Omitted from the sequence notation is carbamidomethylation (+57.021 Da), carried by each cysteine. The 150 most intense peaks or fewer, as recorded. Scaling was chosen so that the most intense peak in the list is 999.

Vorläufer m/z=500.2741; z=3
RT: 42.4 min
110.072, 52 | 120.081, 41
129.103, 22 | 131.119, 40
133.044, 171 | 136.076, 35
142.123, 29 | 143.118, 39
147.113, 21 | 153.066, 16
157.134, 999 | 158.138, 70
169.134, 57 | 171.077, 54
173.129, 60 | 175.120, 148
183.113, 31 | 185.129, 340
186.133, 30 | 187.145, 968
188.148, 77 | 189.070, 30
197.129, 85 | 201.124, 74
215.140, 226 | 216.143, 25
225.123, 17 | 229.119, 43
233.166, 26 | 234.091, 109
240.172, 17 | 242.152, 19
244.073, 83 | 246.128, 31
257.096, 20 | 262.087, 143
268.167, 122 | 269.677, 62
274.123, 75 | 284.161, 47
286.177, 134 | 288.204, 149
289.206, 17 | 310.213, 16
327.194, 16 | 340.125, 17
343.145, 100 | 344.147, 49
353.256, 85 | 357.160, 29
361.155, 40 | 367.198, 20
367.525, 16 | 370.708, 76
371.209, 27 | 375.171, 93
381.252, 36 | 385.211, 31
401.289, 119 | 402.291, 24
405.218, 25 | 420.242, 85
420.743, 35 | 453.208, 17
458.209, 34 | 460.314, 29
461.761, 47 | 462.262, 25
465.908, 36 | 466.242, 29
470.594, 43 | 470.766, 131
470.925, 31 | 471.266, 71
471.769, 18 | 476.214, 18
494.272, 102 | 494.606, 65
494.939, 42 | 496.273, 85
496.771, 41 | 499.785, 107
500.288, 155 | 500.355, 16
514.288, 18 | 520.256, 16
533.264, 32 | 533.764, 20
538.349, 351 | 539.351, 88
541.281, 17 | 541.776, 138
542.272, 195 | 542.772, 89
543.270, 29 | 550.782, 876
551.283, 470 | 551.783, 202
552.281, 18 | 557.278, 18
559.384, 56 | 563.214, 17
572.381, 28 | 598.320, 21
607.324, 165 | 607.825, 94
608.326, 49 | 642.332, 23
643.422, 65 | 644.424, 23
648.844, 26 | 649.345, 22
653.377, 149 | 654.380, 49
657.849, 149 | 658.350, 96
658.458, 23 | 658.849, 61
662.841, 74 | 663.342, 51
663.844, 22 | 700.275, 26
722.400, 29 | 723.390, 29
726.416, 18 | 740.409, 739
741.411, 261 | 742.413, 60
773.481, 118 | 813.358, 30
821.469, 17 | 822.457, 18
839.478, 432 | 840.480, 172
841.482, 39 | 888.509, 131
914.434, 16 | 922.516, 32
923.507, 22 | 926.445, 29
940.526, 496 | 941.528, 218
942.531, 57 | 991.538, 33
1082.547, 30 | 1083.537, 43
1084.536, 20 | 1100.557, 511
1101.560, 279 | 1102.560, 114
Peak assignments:
175.120,y1 +R
288.204,y2 +L
401.289,y3 +I
538.349,y4 +H
269.677,y4++
653.377,y5 +D
327.194,y5++
740.409,y6 +S
370.708,y6++
839.478,y7 +V
420.242,y7++
940.526,y8 +T
470.766,y8++
1100.557,y9 +C
550.782,y9++
607.324,y10++ +I
405.218,y10+++
657.849,y11++ +T
185.129,b2 +AL
286.177,b3 +T
722.400,y6-H2O
821.469,y7-H2O
822.457,y7-NH3
922.516,y8-H2O
461.761,y8-H2O++
1082.547,y9-H2O
1083.537,y9-NH3
541.776,y9-H2O++
542.272,y9-NH3++
598.320,y10-H2O++
648.844,y11-H2O++
268.167,b3-H2O
381.252,b4-H2O
541.281,b5-H2O
642.332,b6-H2O
157.134,a2
494.272,precursor-H2O+++
173.129,int TV-CO
183.113,int TV-H2O
187.145,int LT-CO
197.129,int LT-H2O
201.124,int TV
215.140,int LT
234.091,int CT-CO
246.128,int IC-CO
262.087,int CT
274.123,int IC
340.125,int SDH
343.145,int CTV-H2O
357.160,int TIC-H2O
361.155,int CTV
375.171,int TIC
453.208,int SDHI
110.072,Imm-H
133.044,Imm-C(cam)
158.138,a2 isotope
186.133,b2 isotope
188.148,int LT-CO isotope
216.143,int LT isotope
289.206,y2 isotope
344.147,int CTV-H2O isotope
371.209,y6++ isotope
402.291,y3 isotope
420.743,y7++ isotope
462.262,y8-H2O++ isotope
471.266,y8++ isotope
471.769,y8++ 2nd isotope
494.606,precursor-H2O+++ isotope
494.939,precursor-H2O+++ 2nd isotope
539.351,y4 isotope
542.772,y9-NH3++ isotope
543.270,y9-NH3++ 2nd isotope
551.283,y9++ isotope
551.783,y9++ 2nd isotope
552.281,y9++ 3rd isotope
607.825,y10++ isotope
608.326,y10++ 2nd isotope
649.345,y11-H2O++ isotope
654.380,y5 isotope
658.350,y11++ isotope
658.849,y11++ 2nd isotope
741.411,y6 isotope
742.413,y6 2nd isotope
840.480,y7 isotope
841.482,y7 2nd isotope
941.528,y8 isotope
942.531,y8 2nd isotope
1084.536,y9-NH3 isotope
1101.560,y9 isotope
1102.560,y9 2nd isotope
Candidates:
- ALTICTVSDHILR - very high
Mods: only the fixed ones; Calculated mass: 1497.7973 Da; Precursor mass error: +2.1 ppm; Residues whose order the peaks leave open: A1-L2

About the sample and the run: Protein digestion was performed with trypsin. Recorded with HCD fragmentation (instrument: Orbitrap Fusion Lumos).